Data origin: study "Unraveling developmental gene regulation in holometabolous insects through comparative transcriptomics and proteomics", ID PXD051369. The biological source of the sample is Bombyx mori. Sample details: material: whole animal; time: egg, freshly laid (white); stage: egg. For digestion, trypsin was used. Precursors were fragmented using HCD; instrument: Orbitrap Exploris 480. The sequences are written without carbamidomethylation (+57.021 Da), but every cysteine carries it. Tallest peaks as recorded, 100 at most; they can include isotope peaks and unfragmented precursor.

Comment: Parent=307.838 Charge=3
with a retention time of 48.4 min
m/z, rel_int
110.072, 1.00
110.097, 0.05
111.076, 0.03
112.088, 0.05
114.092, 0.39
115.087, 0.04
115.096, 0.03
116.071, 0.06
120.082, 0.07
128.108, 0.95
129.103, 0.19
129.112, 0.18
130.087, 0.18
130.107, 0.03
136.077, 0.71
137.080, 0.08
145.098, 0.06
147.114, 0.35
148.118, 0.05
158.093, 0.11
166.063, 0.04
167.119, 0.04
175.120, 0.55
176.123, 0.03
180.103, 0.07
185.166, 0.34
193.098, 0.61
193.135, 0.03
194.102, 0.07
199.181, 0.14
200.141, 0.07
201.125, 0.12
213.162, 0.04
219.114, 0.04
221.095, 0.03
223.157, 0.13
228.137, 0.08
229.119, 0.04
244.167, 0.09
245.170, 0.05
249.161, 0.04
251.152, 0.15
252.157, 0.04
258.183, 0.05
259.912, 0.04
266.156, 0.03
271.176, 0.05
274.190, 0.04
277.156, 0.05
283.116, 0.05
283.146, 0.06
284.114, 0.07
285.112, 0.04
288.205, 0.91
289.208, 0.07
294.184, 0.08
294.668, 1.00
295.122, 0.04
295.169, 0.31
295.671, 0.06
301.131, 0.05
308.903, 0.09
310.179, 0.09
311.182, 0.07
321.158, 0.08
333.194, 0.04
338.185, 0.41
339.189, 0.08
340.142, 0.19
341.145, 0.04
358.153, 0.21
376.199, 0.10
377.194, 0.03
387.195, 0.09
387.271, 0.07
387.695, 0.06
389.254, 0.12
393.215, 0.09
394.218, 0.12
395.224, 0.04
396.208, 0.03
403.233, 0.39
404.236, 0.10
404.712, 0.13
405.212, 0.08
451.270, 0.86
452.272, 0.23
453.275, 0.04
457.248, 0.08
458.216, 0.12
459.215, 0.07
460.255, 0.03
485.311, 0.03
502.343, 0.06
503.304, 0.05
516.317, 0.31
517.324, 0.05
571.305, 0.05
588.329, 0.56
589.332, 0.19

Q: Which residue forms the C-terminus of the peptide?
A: Arginine, i.e. R.

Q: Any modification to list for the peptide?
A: Nope.

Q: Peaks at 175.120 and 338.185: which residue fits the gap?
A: The spacing of 163.065 matches tyrosine (Y), whose residue mass is 163.063.

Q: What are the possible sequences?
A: IGYHLYR 99%

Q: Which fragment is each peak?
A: 175.120: y1+ | 338.185: y2+ | 451.270: y3+ | 588.329: y4+ | 294.668: y4++ | 376.199: y5++ | 404.712: y6++ | 158.093: y1-NH3+ | 321.158: y2-NH3+ | 571.305: y4-NH3+ | 358.153: internal GYH | 110.072: immonium H | 112.088: immonium R-NH3 | 136.077: immonium Y | 111.076: immonium H isotope | 137.080: immonium Y isotope | 176.123: y1+ isotope | 295.169: y4++ isotope | 295.671: y4++ 2nd isotope | 339.189: y2+ isotope | 405.212: y6++ isotope | 452.272: y3+ isotope | 453.275: y3+ 2nd isotope | 589.332: y4+ isotope

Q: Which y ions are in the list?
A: y1, y2, y3, y4, y5 and y6.

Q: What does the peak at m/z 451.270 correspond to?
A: The peak at m/z 451.270 belongs to y3+, i.e. the last 3 residues (LYR), charge 1+.